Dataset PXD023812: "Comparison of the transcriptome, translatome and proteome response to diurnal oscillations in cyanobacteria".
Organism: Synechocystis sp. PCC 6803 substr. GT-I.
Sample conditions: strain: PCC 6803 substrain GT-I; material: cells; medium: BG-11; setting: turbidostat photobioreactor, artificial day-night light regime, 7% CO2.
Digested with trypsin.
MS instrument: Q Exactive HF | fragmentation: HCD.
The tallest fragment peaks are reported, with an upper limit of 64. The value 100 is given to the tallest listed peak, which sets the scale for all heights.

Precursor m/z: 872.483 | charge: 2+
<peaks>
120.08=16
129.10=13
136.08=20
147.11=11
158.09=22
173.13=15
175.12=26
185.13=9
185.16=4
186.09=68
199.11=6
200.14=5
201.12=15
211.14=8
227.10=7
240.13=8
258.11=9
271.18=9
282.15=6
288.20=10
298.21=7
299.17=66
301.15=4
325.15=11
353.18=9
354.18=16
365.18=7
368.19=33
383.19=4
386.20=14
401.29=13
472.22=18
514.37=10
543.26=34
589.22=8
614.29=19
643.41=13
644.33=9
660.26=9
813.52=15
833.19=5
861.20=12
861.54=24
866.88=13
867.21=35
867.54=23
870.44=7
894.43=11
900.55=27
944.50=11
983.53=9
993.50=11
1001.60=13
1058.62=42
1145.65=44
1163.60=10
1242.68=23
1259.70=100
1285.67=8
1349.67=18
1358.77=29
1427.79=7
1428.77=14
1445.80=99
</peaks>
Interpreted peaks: 175.12 (y1) | 288.20 (y2) | 401.29 (y3) | 514.37 (y4) | 643.41 (y5) | 813.52 (y7) | 900.55 (y8) | 1001.60 (y9) | 1058.62 (y10) | 1145.65 (y11) | 1259.70 (y12) | 1358.77 (y13) | 1445.80 (y14) | 186.09 (b2) | 299.17 (b3) | 386.20 (b4) | 1242.68 (y12-NH3) | 1427.79 (y14-H2O) | 1428.77 (y14-NH3) | 282.15 (b3-NH3) | 368.19 (b4-H2O) | 158.09 (a2) | 271.18 (a3) | 173.13 (int. IS-CO) | 185.13 (int. AI) | 201.12 (int. IS) | 301.15 (int. SVN)
Hits: {"NAISVNSGTSGLEILLR": "99%"}
PTMs: none; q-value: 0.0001; Source protein: 3-amino-5-hydroxybenzoic acid synthase (slr1140, P73264); Protein positions: 54-70; Observed mass: 1742.951 Da; Stretches of unproven order: N1-A2, G11-L12